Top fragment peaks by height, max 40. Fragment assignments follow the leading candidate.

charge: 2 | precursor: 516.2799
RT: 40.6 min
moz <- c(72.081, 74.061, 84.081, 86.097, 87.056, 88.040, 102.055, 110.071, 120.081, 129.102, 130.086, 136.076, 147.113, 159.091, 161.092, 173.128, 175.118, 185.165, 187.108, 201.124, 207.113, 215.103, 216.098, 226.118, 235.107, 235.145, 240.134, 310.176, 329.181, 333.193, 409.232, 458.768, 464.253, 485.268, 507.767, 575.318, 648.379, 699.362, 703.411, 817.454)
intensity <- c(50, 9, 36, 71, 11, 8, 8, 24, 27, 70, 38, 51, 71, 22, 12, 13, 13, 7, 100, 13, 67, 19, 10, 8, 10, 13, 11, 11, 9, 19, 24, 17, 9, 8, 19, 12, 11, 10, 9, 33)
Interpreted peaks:
* 147.11 = y1+
* 333.19 = y2+
* 575.32 = y4+
* 703.41 = y5+
* 817.45 = y6+
* 409.23 = y6++
* 458.77 = y7++
* 215.10 = b2+
* 699.36 = b6+
* 129.10 = y1-H2O+
* 130.09 = y1-NH3+
* 88.04 = a1+
* 187.11 = a2+
* 507.77 = prec-NH3++
* 485.27 = internal-NKEL
* 72.08 = imm V
* 84.08 = imm K-NH3
* 86.10 = imm L/I
* 87.06 = imm N
* 102.06 = imm E
* 159.09 = imm W
Proposed peptide: DVNKELWK
Confidence: 99%
Mods: none; Formula: C47H74N12O14; Error: +0.5 ppm; Share of listed intensity explained: 67%; Cleavages seen: 6 of 7; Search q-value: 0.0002; Observed mass: 1030.545 Da

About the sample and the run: Protease: trypsin.